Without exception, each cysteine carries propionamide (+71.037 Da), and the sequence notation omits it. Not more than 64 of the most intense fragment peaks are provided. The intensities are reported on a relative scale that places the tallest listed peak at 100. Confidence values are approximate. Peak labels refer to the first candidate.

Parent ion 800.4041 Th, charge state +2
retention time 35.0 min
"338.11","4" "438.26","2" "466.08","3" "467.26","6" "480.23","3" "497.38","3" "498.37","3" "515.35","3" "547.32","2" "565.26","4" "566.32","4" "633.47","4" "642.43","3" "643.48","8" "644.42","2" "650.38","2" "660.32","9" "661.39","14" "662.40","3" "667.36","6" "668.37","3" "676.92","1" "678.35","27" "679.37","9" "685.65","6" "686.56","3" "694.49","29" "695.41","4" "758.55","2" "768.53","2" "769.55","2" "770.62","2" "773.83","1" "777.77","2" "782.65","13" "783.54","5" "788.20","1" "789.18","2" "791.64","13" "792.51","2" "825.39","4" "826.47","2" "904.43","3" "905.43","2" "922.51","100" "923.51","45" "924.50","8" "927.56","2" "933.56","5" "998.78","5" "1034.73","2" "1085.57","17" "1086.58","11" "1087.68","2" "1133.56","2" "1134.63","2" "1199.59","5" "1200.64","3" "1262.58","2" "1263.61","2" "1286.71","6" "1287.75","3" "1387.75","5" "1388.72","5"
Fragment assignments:
mz,ion
922.51,y8
923.51,y8 13C
694.49,y12++
678.35,b6
1085.57,y9
661.39,b6-NH3
791.64,prec-H2O++
1086.58,y9 13C
679.37,b6 13C
660.32,b6-H2O
667.36,y5
467.26,y3
1286.71,y11
933.56,b9
1388.72,y12 13C
1199.59,y10
1387.75,y12
825.39,y7
566.32,y4
338.11,y2
904.43,y8-H2O
498.37,b5-NH3
1287.75,y11 13C
1200.64,y10 13C
497.38,b5-H2O
662.40,b6-NH3 13C
515.35,b5
668.37,y5 13C
826.47,y7 13C
1133.56,b11
768.53,y6
1134.63,b11 13C
Assignment: VITSNYPGTTVEYR
Match probability: 99%
Molecular formula: C71H110N18O24
Monoisotopic mass: 1598.7940 Da
Matched intensity: 77%
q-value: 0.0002
Order taken from the database: V1-I2, Y13-R14

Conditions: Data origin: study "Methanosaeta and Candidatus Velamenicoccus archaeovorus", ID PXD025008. Sample details: run type: fraction series; organism: Methanosaeta and Candidatus Velamenicoccus archaeovorus (enrichment culture); material: cells; medium: methanogenic medium with limonene as carbon source; extract: 10 000 S pellet (10kS cells); fraction: gel slice 02. Digestion: trypsin. Instrument: LTQ Orbitrap Velos; fragmentation: CID. Expect fragment mass errors of up to 0.5 m/z.